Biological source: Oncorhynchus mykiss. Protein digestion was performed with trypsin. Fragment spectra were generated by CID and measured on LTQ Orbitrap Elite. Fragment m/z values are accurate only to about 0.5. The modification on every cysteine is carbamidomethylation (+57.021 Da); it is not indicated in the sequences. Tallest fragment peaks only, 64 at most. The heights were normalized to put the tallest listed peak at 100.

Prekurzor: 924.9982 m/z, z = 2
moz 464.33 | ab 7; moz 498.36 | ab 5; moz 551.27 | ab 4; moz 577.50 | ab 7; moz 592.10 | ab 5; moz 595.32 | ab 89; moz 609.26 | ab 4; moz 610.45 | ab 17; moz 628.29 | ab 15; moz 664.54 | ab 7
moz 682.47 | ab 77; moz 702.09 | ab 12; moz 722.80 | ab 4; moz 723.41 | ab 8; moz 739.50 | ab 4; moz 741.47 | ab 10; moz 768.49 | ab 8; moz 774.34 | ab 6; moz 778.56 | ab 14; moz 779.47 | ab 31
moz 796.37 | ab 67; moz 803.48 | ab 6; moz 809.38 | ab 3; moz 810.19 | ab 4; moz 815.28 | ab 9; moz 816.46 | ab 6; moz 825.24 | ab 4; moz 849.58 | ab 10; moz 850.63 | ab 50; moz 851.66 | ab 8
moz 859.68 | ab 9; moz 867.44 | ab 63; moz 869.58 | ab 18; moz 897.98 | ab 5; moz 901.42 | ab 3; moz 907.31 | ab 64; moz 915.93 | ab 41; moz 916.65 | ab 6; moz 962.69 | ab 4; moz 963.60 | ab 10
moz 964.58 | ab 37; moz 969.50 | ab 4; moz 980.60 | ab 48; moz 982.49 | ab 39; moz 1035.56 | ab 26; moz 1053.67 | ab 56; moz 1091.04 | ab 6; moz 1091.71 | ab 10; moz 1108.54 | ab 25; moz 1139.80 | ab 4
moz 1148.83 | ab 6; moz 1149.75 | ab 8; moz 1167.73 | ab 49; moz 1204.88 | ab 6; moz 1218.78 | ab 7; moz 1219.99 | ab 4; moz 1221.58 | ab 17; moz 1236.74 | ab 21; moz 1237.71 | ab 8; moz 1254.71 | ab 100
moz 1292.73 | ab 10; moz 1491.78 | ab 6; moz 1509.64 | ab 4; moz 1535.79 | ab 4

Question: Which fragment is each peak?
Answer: 498.36 y5, 595.32 y6, 682.47 y7, 796.37 y8, 867.44 y9, 980.60 y10, 1108.54 y11, 1221.58 y12, 1292.73 y13, 1535.79 y15, 768.49 y15++, 825.24 y16++, 628.29 b6, 741.47 b7, 869.58 b8, 982.49 b9, 1053.67 b10, 1167.73 b11, 1254.71 b12, 1509.64 b15, 859.68 b17++, 849.58 y9-H2O, 963.60 y10-NH3, 1091.71 y11-NH3, 702.09 y14-H2O++, 610.45 b6-H2O, 723.41 b7-H2O, 964.58 b9-H2O, 1035.56 b10-H2O, 1149.75 b11-H2O, 1236.74 b12-H2O, 1491.78 b15-H2O, 915.93 precursor-H2O++

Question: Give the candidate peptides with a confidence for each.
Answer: SIIDQALQLANSPSAHAL, confident

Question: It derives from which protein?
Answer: Vitellogenin (vtg1, Q92093), residues 746 to 763; number of other genes with the same peptide: 41.